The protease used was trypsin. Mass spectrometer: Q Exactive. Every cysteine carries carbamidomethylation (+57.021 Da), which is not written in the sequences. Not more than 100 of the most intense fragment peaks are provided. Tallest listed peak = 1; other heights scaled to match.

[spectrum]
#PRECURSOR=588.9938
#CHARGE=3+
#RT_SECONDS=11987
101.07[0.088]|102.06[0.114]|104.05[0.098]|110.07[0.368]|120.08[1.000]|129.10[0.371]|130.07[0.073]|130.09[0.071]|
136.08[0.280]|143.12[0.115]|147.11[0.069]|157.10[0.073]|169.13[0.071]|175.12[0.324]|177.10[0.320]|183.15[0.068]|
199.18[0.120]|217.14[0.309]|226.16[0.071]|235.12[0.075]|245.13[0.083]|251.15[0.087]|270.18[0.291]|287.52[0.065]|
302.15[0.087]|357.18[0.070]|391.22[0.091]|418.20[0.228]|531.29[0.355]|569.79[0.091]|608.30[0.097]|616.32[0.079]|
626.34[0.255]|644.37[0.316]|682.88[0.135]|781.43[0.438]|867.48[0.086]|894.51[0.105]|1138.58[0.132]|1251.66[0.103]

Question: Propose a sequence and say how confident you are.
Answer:
- VGLMILDEIHLLGADR, firm, 99%

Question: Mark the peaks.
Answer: 175.12: y1, 418.20: y4, 531.29: y5, 644.37: y6, 781.43: y7, 391.22: y7^2, 894.51: y8, 1138.58: y10, 569.79: y10^2, 1251.66: y11, 626.34: y11^2, 682.88: y12^2, 157.10: b2, 270.18: b3, 129.10: a2, 217.14: int. LM-CO, 245.13: int. LM, 251.15: int. IH, 302.15: int. GLM, 357.18: int. LGAD, 102.06: imm E, 104.05: imm M, 110.07: imm H

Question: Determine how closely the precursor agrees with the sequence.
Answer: Computed m/z 588.9941, giving -0.5 ppm error.